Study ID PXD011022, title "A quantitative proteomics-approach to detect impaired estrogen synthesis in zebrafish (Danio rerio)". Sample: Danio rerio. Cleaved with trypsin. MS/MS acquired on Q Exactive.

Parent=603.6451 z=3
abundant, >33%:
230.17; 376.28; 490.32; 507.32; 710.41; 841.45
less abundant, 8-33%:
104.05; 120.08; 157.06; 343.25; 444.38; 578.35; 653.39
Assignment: [TMT6plex]-LFYGMSSDTAMK[TMT6plex] (firm, 99%)
Modifications: a TMT 6/10/11-plex tag on the N-terminus and a TMT 6/10/11-plex tag on K12
Molecular formula: C75[13C]8H131N15[15N]2O23S2
Calculated monoisotopic mass: 1807.9254 Da
Matched intensity: 92%
Bonds covered: 8 of 11
Residues whose order the peaks leave open: S6-T9
Identified fragments:
104.05  imm M
120.08  imm F
230.17  whole tag
343.25  b1
376.28  y1
490.32  b2
507.32  y2
578.35  y3
653.39  b3
710.41  b4
841.45  b5